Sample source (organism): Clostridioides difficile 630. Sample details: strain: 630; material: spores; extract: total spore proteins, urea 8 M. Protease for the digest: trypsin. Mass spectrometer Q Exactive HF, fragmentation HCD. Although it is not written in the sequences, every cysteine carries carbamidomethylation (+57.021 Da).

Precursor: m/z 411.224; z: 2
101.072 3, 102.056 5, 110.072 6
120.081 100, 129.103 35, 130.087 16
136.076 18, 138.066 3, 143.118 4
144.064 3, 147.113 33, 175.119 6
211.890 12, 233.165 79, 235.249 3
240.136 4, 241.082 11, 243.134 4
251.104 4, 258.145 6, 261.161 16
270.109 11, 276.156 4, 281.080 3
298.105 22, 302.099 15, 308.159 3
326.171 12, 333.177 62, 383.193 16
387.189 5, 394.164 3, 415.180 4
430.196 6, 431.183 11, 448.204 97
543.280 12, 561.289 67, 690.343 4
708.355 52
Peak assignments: y1 +K 147.11, y2 +E 276.16, y3 +G 333.18, y4 +N(deam) 448.20, y5 +I 561.29, y6 +F 708.36, b2 +IF 261.16, y1-H2O 129.10, y1-NH3 130.09, y2-H2O 258.15, y4-H2O 430.20, y4-NH3 431.18, y5-H2O 543.28, y6-H2O 690.34, a2 233.17, internal N(deam)GE 302.10, Imm-E 102.06, Imm-F 120.08
Possible peptides:
1. IFIN(deam)GEK (0.99)
Calculated monoisotopic mass: 820.4331 Da
Matched intensity: 80%
Cleavages seen: 6 of 6
Source protein: DUF1540 domain-containing protein (CD630_28090, Q183P9)
Residues: 24-30
Organism: Clostridioides difficile
Observed mass: 820.433 Da